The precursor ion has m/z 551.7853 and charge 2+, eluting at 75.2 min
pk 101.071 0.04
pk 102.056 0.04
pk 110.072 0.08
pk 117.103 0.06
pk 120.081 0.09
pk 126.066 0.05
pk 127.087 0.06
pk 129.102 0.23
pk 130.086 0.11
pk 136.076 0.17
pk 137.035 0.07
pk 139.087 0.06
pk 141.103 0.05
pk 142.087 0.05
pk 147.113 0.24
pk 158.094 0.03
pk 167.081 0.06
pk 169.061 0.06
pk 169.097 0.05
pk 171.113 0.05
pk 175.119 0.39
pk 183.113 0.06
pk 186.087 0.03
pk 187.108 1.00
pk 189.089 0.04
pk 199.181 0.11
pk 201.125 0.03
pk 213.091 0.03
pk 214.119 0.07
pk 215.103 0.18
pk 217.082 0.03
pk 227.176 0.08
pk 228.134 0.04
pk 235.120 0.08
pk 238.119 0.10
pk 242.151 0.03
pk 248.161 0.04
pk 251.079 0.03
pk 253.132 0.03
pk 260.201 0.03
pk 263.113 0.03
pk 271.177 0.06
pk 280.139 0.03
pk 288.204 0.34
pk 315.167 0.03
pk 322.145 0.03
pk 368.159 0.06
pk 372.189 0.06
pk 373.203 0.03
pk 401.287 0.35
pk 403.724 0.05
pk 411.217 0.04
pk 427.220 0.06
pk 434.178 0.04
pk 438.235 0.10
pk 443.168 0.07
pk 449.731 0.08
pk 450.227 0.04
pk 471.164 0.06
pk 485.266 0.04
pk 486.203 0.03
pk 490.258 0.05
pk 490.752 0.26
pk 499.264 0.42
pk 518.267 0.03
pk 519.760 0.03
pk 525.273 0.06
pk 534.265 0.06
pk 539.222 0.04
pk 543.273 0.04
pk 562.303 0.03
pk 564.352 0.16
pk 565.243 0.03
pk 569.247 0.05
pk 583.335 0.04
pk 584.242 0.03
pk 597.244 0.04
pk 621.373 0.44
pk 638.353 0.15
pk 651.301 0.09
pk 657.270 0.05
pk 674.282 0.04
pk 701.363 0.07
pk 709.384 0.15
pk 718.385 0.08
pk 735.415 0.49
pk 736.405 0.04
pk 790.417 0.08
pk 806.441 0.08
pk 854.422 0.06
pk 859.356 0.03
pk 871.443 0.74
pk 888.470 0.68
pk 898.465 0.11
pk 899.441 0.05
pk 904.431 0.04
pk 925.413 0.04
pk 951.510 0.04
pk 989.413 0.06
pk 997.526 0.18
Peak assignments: 175.12 y(1) | 288.20 y(2) | 401.29 y(3) | 564.35 y(4) | 621.37 y(5) | 735.42 y(6) | 888.47 y(7) | 215.10 b(2) | 368.16 b(3) | 539.22 b(5) | 158.09 y(1)-NH3 | 271.18 y(2)-NH3 | 718.39 y(6)-NH3 | 871.44 y(7)-NH3 | 187.11 a(2) | 543.27 p-NH3 2+ | 199.18 IL-CO internal | 227.18 IL internal | 253.13 VH(ox) internal | 110.07 imm. H | 136.08 imm. Y
Call: DVH(ox)NGYILR
P(correct): 0.90
Runners-up: nothing close
Theoretical neutral mass: 1101.5567 Da | Precursor mass error: -0.6 ppm | Explained intensity: 51% | Backbone bonds with an ion: 7 of 8 | Precursor neutral mass: 1101.556 Da

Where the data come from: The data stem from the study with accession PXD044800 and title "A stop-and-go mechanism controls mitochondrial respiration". Sample from Saccharomyces cerevisiae. Recorded for this sample: material: mitochondria. Digested with trypsin. The measurements were made on Orbitrap Exploris 480.